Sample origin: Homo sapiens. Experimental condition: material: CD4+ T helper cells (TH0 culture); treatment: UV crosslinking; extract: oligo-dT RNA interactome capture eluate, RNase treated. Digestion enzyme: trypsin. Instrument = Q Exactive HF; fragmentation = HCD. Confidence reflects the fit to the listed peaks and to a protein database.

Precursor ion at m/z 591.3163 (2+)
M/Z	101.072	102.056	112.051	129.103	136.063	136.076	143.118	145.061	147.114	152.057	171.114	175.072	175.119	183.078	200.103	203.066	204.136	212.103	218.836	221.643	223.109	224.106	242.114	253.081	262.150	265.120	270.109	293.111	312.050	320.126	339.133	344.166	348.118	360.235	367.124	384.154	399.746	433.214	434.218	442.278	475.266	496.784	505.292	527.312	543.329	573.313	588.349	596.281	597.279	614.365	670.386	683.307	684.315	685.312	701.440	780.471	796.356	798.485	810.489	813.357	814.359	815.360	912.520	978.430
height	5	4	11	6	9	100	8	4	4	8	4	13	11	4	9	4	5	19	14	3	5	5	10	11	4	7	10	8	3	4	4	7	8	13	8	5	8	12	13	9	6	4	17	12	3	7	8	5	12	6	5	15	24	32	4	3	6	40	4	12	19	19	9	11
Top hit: D(cam)PNPIIDGRK
Certainty: toss-up
Not ruled out: (cam)-DPNPIIDGRK, toss-up
Observed mass: 1180.618 Da
Fragment ions, assuming the first: 798.485 [y7], 505.292 [y9^2], 360.235 [y3], 270.109 [b2], 242.114 [a2], 912.520 [y8], 367.124 [b3-17], 399.746 [y7^2], 588.349 [y5], 129.103 [y1-18], 475.266 [y4], 384.154 [b3], 147.114 [y1], 145.061 [a1], 496.784 [y9-17^2], 701.440 [y6], 780.471 [y7-18]